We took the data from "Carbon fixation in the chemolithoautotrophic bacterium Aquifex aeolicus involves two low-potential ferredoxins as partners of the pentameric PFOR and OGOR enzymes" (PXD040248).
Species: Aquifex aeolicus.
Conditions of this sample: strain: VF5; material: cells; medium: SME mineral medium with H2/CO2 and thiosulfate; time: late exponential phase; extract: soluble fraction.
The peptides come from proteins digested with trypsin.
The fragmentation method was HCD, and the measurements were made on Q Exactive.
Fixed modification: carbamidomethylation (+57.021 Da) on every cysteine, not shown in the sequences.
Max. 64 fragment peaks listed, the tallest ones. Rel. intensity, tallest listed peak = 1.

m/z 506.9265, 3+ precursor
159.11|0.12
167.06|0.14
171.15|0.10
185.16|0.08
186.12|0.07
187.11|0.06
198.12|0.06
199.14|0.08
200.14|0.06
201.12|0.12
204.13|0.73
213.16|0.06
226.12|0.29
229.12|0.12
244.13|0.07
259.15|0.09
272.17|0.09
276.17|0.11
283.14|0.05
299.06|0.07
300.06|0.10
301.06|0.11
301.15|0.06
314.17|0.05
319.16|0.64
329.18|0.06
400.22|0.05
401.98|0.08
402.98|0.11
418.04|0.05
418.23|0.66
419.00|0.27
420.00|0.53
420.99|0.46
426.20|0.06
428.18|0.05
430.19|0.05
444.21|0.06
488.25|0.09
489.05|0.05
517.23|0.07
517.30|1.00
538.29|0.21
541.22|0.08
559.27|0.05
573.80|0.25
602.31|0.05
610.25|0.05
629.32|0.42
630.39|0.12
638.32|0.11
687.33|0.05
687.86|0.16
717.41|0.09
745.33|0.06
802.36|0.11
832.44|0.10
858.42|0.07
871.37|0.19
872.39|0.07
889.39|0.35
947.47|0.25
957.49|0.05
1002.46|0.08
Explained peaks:
mz,ion
171.15,int VV-28
185.16,int IV-28
186.12,y2-18
187.11,y2-17
199.14,int VV
200.14,int AK
201.12,int SI
204.13,y2
213.16,int IV
226.12,b3-18
229.12,int VE
244.13,b3
259.15,y5^2
301.15,y3-18
314.17,int VVD
319.16,y3
329.18,int EAK
400.22,y4-18
418.23,y4
426.20,b5-18
430.19,int AKDD
444.21,b5
517.30,y5
538.29,y10^2
573.80,y11^2
629.32,y12-18^2
630.39,y6
638.32,y12^2
687.33,b7
687.86,y13^2
717.41,y7
802.36,b8
832.44,y8
871.37,b9-18
889.39,b9
947.47,y9
1002.46,b10
Assignment: GSVEAKDDSIVVDGK
Conf.: confident, 99%
Other contenders: none close
Mods: none | Molecular formula: C63H107N17O26 | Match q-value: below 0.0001 | From protein: Glyceraldehyde-3-phosphate dehydrogenase (gap, O67161) | Residues: 56-70 | Measured neutral mass: 1517.758 Da | Stretches of unproven order: G1-S2, G14-K15